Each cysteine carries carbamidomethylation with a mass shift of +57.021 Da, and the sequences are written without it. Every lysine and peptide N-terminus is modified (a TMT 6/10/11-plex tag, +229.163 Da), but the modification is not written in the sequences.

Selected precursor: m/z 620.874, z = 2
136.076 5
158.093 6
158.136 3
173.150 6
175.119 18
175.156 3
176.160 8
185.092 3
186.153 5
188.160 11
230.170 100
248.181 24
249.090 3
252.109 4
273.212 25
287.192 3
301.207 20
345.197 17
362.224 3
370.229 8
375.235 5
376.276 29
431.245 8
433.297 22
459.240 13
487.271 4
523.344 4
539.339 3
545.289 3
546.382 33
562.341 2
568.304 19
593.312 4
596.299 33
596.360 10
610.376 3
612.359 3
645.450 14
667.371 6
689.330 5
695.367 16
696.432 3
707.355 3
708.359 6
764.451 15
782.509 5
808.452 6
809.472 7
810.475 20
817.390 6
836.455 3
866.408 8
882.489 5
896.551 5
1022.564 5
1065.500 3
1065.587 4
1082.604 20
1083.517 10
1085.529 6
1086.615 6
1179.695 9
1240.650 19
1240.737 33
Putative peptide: DNHVLGK 99%
Explained intensity: 50%; Backbone bonds with an ion: 6 of 6; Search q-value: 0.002; Neutral mass: 1239.733 Da; Residues the ladder does not order: none
Annotated peaks: 376.276 -> y1 | 433.297 -> y2 | 546.382 -> y3 | 645.450 -> y4 | 782.509 -> y5 | 896.551 -> y6 | 345.197 -> b1 | 459.240 -> b2 | 596.299 -> b3 | 695.367 -> b4 | 808.452 -> b5 | 431.245 -> a2 | 568.304 -> a3 | 667.371 -> a4 | 612.359 -> precursor-NH3++ | 1240.737 -> precursor | 230.170 -> tag ion

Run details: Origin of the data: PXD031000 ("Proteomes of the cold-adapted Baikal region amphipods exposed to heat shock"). Sample details: organism: Eulimnogammarus cyaneus; material: whole body; mixed conditions: heat shock (24.6 °C, 24 h), control 6 °C before and after exposition, pooled reference. Enzyme used for proteolysis: trypsin. The measurements were made on Q Exactive. Fragment m/z values are singly charged equivalents where a charge could be assigned, and as recorded otherwise.